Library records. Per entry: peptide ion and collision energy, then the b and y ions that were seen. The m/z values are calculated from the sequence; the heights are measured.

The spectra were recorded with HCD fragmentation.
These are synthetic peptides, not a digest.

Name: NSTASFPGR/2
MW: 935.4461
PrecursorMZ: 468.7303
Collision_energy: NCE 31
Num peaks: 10
175.119 5 y_1+
202.082 24 b_2+
232.140 2 y_2+
303.130 4 b_3+
329.193 40 y_3+
476.262 26 y_4+
563.294 79 y_5+
634.331 100 y_6+
735.378 63 y_7+
822.410 8 y_8+

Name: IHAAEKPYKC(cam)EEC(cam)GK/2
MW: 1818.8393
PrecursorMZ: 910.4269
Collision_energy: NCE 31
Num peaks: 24
204.134 5 y_2+
251.150 80 b_2+
322.187 55 b_3+
364.165 25 y_3+
393.224 25 b_4+
493.208 11 y_4+
522.267 40 b_5+
622.250 8 y_5+
650.362 26 b_6+
664.327 3 b_11++
728.848 5 b_12++
782.281 23 y_6+
785.355 53 y_13++
808.863 13 b_13++
837.374 7 b_14++
853.885 54 y_14++
1038.573 4 b_9+
1170.492 100 y_9+
1298.587 27 y_10+
1327.646 4 b_11+
1427.629 18 y_11+
1456.689 10 b_12+
1498.667 24 y_12+
1569.704 41 y_13+

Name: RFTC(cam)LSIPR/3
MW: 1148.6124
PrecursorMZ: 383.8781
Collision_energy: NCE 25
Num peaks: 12
175.119 11 y_1+
272.172 45 y_2+
283.131 2 b_4++
304.177 7 b_2+
383.189 7 b_6++
385.256 22 y_3+
405.224 16 b_3+
472.288 100 y_4+
565.255 58 b_4+
585.372 17 y_5+
678.339 10 b_5+
765.371 7 b_6+

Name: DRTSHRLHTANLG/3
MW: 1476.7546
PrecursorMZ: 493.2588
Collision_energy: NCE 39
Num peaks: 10
189.123 12 y_2+
272.135 3 b_2+
373.183 1 b_3+
377.191 16 b_6++
433.733 4 b_7++
502.263 43 b_8++
552.786 11 b_9++
553.297 5 y_10++
588.305 38 b_10++
645.327 100 b_11++

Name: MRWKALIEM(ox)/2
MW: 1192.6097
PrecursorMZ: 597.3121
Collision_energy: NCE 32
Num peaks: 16
166.053 100 y_1+
288.149 12 b_2+
295.096 37 y_2+
337.184 4 b_5++
393.726 20 b_6++
408.180 10 y_3+
450.268 15 b_7++
474.228 5 b_3+
514.789 15 b_8++
521.264 4 y_4+
602.323 33 b_4+
673.360 35 b_5+
786.444 84 b_6+
899.528 83 b_7+
906.475 3 y_7+
1028.571 48 b_8+